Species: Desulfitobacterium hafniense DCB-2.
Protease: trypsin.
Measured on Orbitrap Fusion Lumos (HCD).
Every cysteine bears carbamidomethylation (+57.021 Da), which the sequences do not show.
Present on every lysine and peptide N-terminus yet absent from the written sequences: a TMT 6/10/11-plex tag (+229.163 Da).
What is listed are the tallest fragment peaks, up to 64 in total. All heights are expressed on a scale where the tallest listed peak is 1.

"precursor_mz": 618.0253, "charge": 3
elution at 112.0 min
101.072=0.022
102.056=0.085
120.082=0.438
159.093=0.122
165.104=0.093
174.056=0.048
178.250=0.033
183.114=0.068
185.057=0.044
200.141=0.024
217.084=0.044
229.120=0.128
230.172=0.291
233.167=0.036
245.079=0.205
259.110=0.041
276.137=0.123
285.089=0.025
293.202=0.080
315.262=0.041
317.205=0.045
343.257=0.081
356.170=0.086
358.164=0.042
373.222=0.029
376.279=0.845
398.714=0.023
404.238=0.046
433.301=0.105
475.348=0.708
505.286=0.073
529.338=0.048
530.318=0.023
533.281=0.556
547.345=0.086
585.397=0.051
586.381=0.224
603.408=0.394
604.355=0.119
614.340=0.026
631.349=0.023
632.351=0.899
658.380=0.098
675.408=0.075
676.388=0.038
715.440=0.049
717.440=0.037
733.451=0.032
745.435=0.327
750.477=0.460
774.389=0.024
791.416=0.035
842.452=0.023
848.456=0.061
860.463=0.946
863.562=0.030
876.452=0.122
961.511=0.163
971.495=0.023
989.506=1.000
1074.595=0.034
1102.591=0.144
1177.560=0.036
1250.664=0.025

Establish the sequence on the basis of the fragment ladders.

Taking the precursor at m/z 618.0253 with its charge of 3+, we get a neutral mass of 1851.054 Da.

y series | from C-terminus | start H2O + H+ (19.018):
y1 376.279: +357.261 = K(+229.16)
y2 475.348: +99.069 = V
y3 603.408: +128.060 = Q
y4 750.477: +147.069 = F
y5 863.562: +113.085 = L/I
Interval from the last y ion to the full peptide (MH+): 988.50 = a gap that this step does not resolve

b series | from N-terminus | start H+ (1.007):
b1 317.205: +316.198 = S with the terminal +229.16
b2 404.238: +87.033 = S
b3 533.281: +129.043 = E
b4 632.351: +99.070 = V
b5 745.435: +113.084 = L/I
b6 860.463: +115.028 = D
b7 989.506: +129.043 = E
b8 1102.591: +113.085 = L/I

So the match is SSEVIDEIFQVK, and its mass works out to 1851.040 Da. Caveat: nothing in these steps tells L from I.

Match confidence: 99%
Peak labels: {"b7": 989.506, "b6": 860.463, "b4": 632.351, "y1": 376.279, "y2": 475.348, "b3": 533.281, "y4": 750.477, "immonium F": 120.082, "y3": 603.408, "b5": 745.435, "cleaved tag": 230.172, "y3-NH3": 586.381, "internal DE": 245.079, "a7": 961.511, "b8": 1102.591, "internal EV": 229.120, "internal FQ": 276.137, "a4": 604.355, "immonium E": 102.056, "a3": 505.286, "y3-H2O": 585.397, "b2": 404.238, "b1": 317.205, "internal SE": 217.084, "internal IDE": 358.164, "a5": 717.440, "a8": 1074.595, "y4-NH3": 733.451, "y5": 863.562, "b4-H2O": 614.340, "b7-H2O": 971.495, "b6-H2O": 842.452, "immonium Q": 101.072}